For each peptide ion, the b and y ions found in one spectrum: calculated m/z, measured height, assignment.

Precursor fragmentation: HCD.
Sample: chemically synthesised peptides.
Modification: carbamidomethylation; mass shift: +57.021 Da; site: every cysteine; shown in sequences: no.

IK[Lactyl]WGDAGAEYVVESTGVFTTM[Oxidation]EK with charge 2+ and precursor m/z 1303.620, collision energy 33
[147.113]=4 y1
[276.155]=9 y2
[314.207]=100 b2
[423.191]=22 y3
[500.287]=20 b3
[524.238]=28 y4
[557.308]=9 b4
[625.286]=30 y5
[672.335]=7 b5
[743.372]=8 b6
[772.355]=45 y6
[871.423]=11 y7
[871.431]=11 b8
[928.444]=19 y8
[1000.473]=5 b9
[1029.492]=12 y9
[1116.524]=25 y10
[1163.537]=13 b10
[1245.567]=17 y11
[1262.605]=4 b11
[1344.635]=21 y12
[1443.704]=11 y13
[1606.767]=6 y14

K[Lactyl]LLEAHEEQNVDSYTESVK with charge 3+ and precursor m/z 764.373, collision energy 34
[147.113]=42 y1
[246.181]=11 y2
[314.207]=66 b2
[333.213]=31 y3
[382.719]=8 b6(2+)
[427.292]=33 b3
[462.256]=15 y4
[563.304]=29 y5
[575.791]=15 b9(2+)
[632.812]=16 b10(2+)
[726.367]=27 y6
[813.399]=43 y7
[832.874]=15 y14(2+)
[868.392]=7 y15(2+)
[893.473]=12 b7
[928.426]=100 y8
[989.455]=30 y17(2+)
[1022.515]=27 b8
[1027.494]=22 y9
[1045.997]=9 y18(2+)
[1141.537]=21 y10
[1150.574]=24 b9
[1264.617]=22 b10
[1269.596]=8 y11
[1398.638]=15 y12
[1527.681]=14 y13

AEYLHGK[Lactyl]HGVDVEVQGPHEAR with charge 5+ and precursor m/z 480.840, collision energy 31
[175.119]=100 y1
[188.103]=9 y3(2+)
[201.087]=61 b2
[246.156]=58 y2
[256.632]=13 y4(2+)
[305.159]=76 y5(2+)
[333.670]=25 y6(2+)
[364.150]=14 b3
[375.199]=34 y3
[397.699]=21 y7(2+)
[427.207]=12 b11(3+)
[447.233]=94 y8(2+)
[503.244]=30 b13(3+)
[510.587]=60 y14(3+)
[511.754]=23 y9(2+)
[512.258]=41 y4
[533.259]=28 b9(2+)
[577.292]=22 y15(3+)
[596.299]=97 y16(3+)
[609.310]=72 y5
[618.802]=13 y11(2+)
[640.307]=26 b11(2+)
[641.986]=58 y17(3+)
[666.332]=98 y6
[668.336]=26 y12(2+)
[696.847]=12 y13(2+)
[794.390]=41 y7
[865.434]=20 y15(2+)
[893.459]=9 y8
[896.437]=5 b16(2+)
[1022.501]=12 y9
[1236.597]=4 y11

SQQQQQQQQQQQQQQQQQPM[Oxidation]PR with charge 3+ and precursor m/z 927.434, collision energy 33
[175.119]=24 y1
[216.098]=30 b2
[272.172]=57 y2
[516.260]=100 y4
[644.318]=36 y5
[772.377]=49 y6

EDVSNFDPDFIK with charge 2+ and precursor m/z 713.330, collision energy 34
[147.113]=16 y1
[245.077]=49 b2
[260.197]=10 y2
[344.145]=6 b3
[407.265]=14 y3
[431.177]=2 b4
[522.292]=6 y4
[619.345]=100 y5
[734.372]=16 y6
[881.440]=14 y7
[995.483]=14 y8
[1082.515]=32 y9
[1181.584]=4 y10

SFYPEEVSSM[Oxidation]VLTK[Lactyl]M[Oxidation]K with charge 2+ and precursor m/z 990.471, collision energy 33
[147.113]=22 y1
[235.108]=100 b2
[294.148]=55 y2
[398.171]=9 b3
[494.264]=48 y3
[595.312]=86 y4
[708.396]=51 y5
[791.889]=21 y13(2+)
[807.464]=24 y6
[954.500]=13 y7
[1041.532]=17 y8
[1128.564]=75 y9
[1227.632]=36 y10
[1356.675]=25 y11
[1485.718]=18 y12
[1582.770]=34 y13